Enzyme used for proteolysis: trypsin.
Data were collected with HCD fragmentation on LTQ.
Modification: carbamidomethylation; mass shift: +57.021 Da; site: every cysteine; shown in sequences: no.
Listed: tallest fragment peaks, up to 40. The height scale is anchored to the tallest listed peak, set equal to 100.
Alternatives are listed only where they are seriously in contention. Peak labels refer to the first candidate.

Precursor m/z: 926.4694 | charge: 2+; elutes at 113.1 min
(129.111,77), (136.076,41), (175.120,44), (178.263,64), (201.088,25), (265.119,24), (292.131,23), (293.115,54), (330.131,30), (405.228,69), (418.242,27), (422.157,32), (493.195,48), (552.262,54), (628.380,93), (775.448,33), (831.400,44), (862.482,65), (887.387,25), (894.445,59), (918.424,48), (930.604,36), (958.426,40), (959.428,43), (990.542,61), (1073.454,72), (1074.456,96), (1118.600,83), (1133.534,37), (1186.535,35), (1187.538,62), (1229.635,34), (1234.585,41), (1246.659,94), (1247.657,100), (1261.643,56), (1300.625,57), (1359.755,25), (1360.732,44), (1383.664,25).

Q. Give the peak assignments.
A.
y1+: 175.12
y4+: 418.24
y6+: 628.38
y7+: 775.45
y8+: 862.48
y9+: 990.54
y10+: 1118.60
y11+: 1246.66
y12+: 1359.76
b2+: 293.12
b3+: 422.16
b4+: 493.20
y11-NH3+: 1229.64
a2+: 265.12
internal Q(deam)EA: 330.13
imm. Y: 136.08
y11+ 13C: 1247.66

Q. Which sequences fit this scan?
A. YQ(deam)EAIQQQSFPITAAR 0.98

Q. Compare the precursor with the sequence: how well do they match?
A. Theory gives m/z 926.4654; the error is then +4.3 ppm.

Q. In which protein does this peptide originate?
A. non-specific protein-tyrosine kinase (pssP, Q2K589), residues 419 to 434.

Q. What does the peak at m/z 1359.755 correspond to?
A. The annotation at m/z 1359.755 is y12+, which stands for the last 12 residues (IQQQSFPITAAR), charge 1+.